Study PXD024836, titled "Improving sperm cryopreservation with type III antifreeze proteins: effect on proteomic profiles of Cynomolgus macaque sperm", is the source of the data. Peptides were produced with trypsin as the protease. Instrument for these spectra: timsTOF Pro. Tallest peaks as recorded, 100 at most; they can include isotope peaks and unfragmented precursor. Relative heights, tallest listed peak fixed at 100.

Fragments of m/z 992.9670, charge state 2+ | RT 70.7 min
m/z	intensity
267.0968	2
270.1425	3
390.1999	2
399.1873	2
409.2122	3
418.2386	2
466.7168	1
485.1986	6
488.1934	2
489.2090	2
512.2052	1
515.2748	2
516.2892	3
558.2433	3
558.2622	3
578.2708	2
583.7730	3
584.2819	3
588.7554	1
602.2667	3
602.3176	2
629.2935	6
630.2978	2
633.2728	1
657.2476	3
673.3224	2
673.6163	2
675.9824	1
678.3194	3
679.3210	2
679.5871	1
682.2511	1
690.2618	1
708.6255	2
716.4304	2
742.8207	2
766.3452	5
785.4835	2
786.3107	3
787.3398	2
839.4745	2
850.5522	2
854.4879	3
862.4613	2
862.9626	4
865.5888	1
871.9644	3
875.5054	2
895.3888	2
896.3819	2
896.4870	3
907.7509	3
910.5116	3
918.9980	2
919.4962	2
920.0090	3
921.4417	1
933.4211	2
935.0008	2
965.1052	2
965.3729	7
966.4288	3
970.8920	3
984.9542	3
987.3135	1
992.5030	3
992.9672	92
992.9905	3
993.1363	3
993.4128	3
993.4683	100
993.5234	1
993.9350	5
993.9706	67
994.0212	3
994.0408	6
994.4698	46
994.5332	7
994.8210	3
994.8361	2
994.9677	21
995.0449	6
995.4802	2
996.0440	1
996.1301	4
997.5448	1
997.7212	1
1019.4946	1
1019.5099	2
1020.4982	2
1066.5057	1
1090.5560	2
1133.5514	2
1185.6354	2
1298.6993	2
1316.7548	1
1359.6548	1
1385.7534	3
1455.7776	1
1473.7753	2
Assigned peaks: y4-NH3 (489.2090), y6 (678.3194), y6 M+1 (679.3210), b7 (766.3452), b8 (895.3888), b9 (966.4288), p(2+) (992.9672), y9 (1019.5099), y10 (1090.5560)
Leading candidate: IASEMAYEAVELTAAEMR
Assignment confidence: 60%